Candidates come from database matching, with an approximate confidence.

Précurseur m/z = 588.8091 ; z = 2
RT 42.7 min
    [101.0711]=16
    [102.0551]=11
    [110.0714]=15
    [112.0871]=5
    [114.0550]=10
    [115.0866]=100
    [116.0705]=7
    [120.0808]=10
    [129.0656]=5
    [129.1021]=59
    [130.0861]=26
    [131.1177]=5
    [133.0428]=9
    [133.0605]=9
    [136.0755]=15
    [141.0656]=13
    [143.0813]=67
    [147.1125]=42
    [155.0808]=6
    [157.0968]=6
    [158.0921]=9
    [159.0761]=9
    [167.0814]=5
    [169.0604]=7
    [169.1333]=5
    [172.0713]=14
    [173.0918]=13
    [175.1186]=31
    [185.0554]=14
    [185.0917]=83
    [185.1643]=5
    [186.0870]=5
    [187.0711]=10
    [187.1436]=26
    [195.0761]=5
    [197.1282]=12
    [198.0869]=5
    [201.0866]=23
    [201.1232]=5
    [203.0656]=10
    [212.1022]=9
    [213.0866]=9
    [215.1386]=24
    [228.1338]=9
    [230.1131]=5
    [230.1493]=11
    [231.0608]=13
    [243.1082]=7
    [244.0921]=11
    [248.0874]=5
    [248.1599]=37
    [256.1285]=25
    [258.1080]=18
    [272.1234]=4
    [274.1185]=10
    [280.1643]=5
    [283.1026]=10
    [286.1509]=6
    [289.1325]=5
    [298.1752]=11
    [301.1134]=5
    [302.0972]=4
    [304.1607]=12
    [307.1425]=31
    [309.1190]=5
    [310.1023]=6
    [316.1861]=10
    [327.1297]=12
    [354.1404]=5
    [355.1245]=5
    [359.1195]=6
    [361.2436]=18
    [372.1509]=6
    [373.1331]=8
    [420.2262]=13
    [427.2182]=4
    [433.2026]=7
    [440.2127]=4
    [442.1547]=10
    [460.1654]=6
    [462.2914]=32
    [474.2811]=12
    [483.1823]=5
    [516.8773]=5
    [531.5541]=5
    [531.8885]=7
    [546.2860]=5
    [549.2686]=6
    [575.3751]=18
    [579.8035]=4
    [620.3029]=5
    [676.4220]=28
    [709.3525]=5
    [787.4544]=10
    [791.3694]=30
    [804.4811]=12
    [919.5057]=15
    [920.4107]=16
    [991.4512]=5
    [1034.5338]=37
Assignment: AADDQTLTLTK, secure
Mods: none
Molecular formula: C49H85N13O20
Error: +0.2 ppm
Bond coverage: 9 of 10
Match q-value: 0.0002
Assigned peaks:
101.0711 → immonium Q
115.0866 → a2
129.1021 → y1-H2O
130.0861 → y1-NH3
143.0813 → b2
147.1125 → y1
230.1131 → a3
230.1493 → y2-H2O
248.1599 → y2
258.1080 → b3
298.1752 → TLT-H2O internal
302.0972 → ADD internal
316.1861 → TLT internal
355.1245 → b4-H2O
359.1195 → DDQ internal
361.2436 → y3
373.1331 → b4
460.1654 → DDQT internal
462.2914 → y4
483.1823 → b5-H2O
575.3751 → y5
579.8035 → prec-H2O++
676.4220 → y6
787.4544 → y7-NH3
804.4811 → y7
919.5057 → y8
1034.5338 → y9

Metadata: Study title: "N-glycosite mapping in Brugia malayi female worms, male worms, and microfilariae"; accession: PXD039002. Material from Brugia malayi was analysed. The study maps N-linked glycosylation sites across the proteome of the filarial parasite Brugia malayi at three host stages: adult female worms, adult male worms and microfilariae. Tryptic peptides were deglycosylated with PNGase F in 18O water, either without enrichment (total) or after Fbs1-GYR enrichment of N-glycopeptides. Each stage sample was a pooled lysate analysed in technical triplicate. Conditions of this sample: material: microfilariae; time: microfilariae; treatment: PNGase F deglycosylation in 18O water; extract: total tryptic peptides (no enrichment). Enzyme: trypsin. The instrument in this experiment was Q Exactive; ions were fragmented by HCD.